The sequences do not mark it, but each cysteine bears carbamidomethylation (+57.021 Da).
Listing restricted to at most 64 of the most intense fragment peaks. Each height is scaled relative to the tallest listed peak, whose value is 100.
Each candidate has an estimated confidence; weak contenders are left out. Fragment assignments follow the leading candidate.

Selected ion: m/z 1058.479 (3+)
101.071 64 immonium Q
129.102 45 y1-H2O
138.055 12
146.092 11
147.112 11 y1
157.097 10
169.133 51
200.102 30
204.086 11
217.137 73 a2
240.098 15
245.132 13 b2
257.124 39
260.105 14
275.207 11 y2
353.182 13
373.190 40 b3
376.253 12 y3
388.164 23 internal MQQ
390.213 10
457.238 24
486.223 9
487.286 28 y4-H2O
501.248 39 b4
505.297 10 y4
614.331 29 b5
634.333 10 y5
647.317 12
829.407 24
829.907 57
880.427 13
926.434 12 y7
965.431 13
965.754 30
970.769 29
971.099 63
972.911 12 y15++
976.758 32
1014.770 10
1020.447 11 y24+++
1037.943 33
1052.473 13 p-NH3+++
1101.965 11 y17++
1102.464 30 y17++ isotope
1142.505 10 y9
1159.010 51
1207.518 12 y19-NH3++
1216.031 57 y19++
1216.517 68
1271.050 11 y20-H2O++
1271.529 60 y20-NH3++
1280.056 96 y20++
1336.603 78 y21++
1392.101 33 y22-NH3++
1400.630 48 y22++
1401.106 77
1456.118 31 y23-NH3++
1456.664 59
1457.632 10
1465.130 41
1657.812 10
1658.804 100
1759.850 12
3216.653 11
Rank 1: LMQQLQDLEECREELDTDEYEETKK with an M+1 precursor, 85%; else anything else, 15%
Molecular formula: C131H210N34O53S2; Calculated mass: 3171.4224 Da; Explained intensity: 48%; Backbone bonds with an ion: 15 of 24; Neutral mass: 3172.415 Da (M+1 peak); Residues whose order the peaks leave open: D7-L8, C11-D16, T17-D18, E19-Y20

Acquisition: Species of origin: Homo sapiens. The enzyme used for digestion was trypsin. Fragmentation by HCD.